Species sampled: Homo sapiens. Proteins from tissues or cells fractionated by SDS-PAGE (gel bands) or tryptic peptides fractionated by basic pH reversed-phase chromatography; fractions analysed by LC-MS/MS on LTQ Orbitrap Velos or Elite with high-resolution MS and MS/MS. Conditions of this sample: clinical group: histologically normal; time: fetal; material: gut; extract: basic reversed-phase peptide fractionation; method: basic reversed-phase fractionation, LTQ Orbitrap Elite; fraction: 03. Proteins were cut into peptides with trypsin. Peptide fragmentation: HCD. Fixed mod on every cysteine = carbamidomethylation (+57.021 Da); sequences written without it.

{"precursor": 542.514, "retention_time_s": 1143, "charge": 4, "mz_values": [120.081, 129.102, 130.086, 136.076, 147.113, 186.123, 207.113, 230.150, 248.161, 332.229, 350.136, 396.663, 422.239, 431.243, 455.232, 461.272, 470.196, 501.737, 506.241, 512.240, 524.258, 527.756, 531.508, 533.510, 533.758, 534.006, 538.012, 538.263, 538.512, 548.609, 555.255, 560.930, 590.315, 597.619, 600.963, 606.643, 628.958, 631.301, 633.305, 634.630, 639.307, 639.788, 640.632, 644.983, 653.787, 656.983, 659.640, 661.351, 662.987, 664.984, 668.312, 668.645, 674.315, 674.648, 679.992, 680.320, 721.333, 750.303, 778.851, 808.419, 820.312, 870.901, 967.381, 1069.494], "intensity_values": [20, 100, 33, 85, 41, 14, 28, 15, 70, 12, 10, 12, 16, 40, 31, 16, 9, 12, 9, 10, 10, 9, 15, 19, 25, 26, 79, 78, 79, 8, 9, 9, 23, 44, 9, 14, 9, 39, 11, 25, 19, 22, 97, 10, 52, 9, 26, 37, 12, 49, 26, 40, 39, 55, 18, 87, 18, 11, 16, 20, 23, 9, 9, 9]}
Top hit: YADERDRAEAEAREKETK
Probability correct: 0.90
Lower-ranked matches: none in contention
Mods: none
Formula: C88H143N29O35
Monoisotopic mass: 2166.0301 Da
Explained intensity: 56%
Backbone bonds with an ion: 7 of 17
Protein's organism: Homo sapiens
Neutral mass: 2166.027 Da
Order not shown by the fragments: Y1-A2, E4-D6, R7-E11, A12-K15
Peak labels: 129.102 y1-H2O, 130.086 y1-NH3, 136.076 immonium Y, 147.113 y1, 207.113 a2, 230.150 y2-H2O, 248.161 y2, 350.136 b3, 422.239 y7-H2O++, 431.243 y7++, 455.232 y15++++, 538.012 p-H2O++++, 538.263 p-NH3++++, 538.512 p-NH3++++ iso1, 597.619 b15+++, 606.643 y15+++, 640.632 b16+++, 644.983 y16+++, 653.787 b11++, 674.315 b17+++, 674.648 b17+++ iso1, 750.303 b6